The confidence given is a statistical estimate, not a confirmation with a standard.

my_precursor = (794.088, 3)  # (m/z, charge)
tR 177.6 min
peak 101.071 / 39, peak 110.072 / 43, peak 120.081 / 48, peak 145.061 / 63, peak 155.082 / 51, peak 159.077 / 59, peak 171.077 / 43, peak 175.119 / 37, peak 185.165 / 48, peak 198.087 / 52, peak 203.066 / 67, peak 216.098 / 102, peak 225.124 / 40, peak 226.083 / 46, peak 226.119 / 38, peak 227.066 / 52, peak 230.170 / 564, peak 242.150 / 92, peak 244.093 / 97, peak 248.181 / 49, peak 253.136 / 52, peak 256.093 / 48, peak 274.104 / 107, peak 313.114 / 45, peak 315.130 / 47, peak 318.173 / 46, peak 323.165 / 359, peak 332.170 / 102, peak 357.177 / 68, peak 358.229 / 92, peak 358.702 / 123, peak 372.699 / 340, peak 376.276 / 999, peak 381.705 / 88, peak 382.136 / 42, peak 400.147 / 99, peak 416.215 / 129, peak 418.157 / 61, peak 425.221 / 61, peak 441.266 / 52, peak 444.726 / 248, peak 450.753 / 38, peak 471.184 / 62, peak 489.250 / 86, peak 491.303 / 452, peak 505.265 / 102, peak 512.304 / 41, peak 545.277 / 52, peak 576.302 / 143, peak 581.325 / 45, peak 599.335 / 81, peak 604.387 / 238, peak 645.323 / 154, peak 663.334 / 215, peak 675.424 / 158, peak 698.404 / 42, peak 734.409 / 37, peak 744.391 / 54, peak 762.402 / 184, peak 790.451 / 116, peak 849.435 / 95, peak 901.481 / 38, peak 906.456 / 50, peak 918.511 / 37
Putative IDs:
  [TMT6plex]-GAM[Oxidation]ASVSGASDAVLQDALDK[TMT6plex] | 0.99
Theoretical neutral mass: 2379.2357 Da; Explained intensity: 66%; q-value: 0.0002; Precursor neutral mass: 2379.242 Da; Order not shown by the fragments: G1-A2, A9-L14
Ions assigned: 101.071 [Q immonium], 145.061 [SG internal], 159.077 [AS internal], 198.087 [SGA-H2O internal], 203.066 [SD internal], 216.098 [SGA internal], 230.170 [tag ion], 242.150 [LQ internal], 244.093 [QD internal], 256.093 [ASD-H2O internal], 274.104 [ASD internal], 315.130 [QDA internal], 357.177 [LQD internal], 358.229 [b2], 376.276 [y1], 441.266 [b3-CH4SO], 450.753 [y6-H2O^2+], 491.303 [y2], 505.265 [b3], 512.304 [b4-CH4SO], 576.302 [b4], 599.335 [b5-CH4SO], 604.387 [y3], 645.323 [b5-H2O], 663.334 [b5], 675.424 [y4], 698.404 [b6-CH4SO], 734.409 [a6], 744.391 [b6-H2O], 762.402 [b6], 790.451 [y5], 849.435 [b7], 901.481 [y6-NH3], 906.456 [b8], 918.511 [y6]

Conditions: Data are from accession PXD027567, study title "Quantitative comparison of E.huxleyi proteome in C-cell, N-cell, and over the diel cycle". The sample analysed here came from Emiliania huxleyi. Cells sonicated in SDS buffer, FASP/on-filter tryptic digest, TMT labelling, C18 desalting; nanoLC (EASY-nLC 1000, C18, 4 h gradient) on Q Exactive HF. The peptides result from digestion with trypsin. Peptides were fragmented with HCD and the spectra were recorded on Q Exactive HF.